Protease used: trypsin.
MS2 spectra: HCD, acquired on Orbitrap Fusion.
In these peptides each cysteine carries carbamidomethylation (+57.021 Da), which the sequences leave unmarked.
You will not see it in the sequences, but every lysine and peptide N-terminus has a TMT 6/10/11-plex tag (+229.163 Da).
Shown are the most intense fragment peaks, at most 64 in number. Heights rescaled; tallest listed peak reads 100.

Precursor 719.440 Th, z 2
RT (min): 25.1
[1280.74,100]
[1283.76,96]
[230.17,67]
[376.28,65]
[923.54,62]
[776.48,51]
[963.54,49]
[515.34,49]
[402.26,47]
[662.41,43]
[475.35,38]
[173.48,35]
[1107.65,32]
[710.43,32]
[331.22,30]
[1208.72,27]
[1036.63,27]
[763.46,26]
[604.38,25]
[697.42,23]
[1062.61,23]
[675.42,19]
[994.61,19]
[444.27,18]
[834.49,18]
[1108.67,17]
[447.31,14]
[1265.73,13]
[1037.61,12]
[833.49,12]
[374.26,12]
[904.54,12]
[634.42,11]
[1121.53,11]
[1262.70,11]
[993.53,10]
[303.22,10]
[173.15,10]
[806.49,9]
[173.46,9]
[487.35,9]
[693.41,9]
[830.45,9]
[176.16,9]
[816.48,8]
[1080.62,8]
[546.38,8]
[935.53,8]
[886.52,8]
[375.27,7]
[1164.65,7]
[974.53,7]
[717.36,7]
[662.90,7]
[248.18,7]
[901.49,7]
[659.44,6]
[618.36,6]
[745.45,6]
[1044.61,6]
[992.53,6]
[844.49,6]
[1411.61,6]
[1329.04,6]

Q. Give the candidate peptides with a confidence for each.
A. {"TALFTAEVK": 0.99}

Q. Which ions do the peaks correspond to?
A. whole tag = 230.17, y1 = 376.28, y6 = 923.54, y5 = 776.48, b7 = 963.54, b3 = 515.34, b2 = 402.26, b4 = 662.41, y2 = 475.35, precursor-H2O++ = 710.43, b1 = 331.22, y7 = 1036.63, b5 = 763.46, y3 = 604.38, b8 = 1062.61, y4 = 675.42, b6 = 834.49, a2 = 374.26, a4 = 634.42, a1 = 303.22, b6-H2O = 816.48, b5-H2O = 745.45

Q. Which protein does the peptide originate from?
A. Uncharacterized protein (CHLRE_02g093650v5, A8I9I9), residues 77 to 85.

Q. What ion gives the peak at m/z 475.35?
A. m/z 475.35 is y2: the last 2 residues (VK), charge 1+.

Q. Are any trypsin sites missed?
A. None were missed.

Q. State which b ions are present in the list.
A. b1, b2, b3, b4, b5, b6, b7 and b8.